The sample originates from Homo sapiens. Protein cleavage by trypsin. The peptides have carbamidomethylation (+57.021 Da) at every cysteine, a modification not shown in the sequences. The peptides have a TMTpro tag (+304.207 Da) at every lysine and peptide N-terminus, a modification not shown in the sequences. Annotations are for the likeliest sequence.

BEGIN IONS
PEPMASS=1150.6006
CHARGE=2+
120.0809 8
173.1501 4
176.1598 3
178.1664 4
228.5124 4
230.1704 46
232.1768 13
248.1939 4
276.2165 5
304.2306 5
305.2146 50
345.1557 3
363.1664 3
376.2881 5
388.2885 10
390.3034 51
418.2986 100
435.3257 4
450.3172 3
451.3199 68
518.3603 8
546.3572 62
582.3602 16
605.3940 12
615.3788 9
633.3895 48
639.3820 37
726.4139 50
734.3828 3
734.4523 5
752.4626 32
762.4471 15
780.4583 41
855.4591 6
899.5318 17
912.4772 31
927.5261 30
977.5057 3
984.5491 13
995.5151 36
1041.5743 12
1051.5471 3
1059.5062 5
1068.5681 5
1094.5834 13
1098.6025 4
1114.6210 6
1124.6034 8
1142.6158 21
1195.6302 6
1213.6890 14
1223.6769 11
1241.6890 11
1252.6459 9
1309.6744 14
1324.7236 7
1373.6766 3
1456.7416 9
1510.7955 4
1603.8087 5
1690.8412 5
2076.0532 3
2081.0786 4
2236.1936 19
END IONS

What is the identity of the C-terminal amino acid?
The residue is lysine (K).

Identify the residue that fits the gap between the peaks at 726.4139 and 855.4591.
Delta = 129.0452; match: glutamate (E) (residue mass 129.0426).

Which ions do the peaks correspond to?
120.0809: Imm-F
305.2146: whole tag
345.1557: internal QSF-H2O
363.1664: internal QSF
390.3034: a1
418.2986: b1
451.3199: y1
518.3603: a2
546.3572: b2
582.3602: y2
605.3940: a3
615.3788: b3-H2O
633.3895: b3
639.3820: y3
726.4139: y4
752.4626: a4
762.4471: b4-H2O
780.4583: b4
855.4591: y5
899.5318: a5
912.4772: y6
927.5261: b5
984.5491: b6
995.5151: y7-CH4SO
1041.5743: b7
1059.5062: y7
1094.5834: y8-CH4SO
1114.6210: a8
1124.6034: b8-H2O
1142.6158: b8
1195.6302: y9-CH4SO
1213.6890: a9
1223.6769: b9-H2O
1241.6890: b9
1252.6459: y10-CH4SO
1309.6744: y11-CH4SO
1324.7236: b10-CH4SO
1373.6766: y11
1456.7416: y12-CH4SO
1510.7955: b12-CH4SO
1603.8087: y13-CH4SO
1690.8412: y14-CH4SO

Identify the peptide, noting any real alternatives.
LQSFFGGTVM(ox)GESGMK [99%]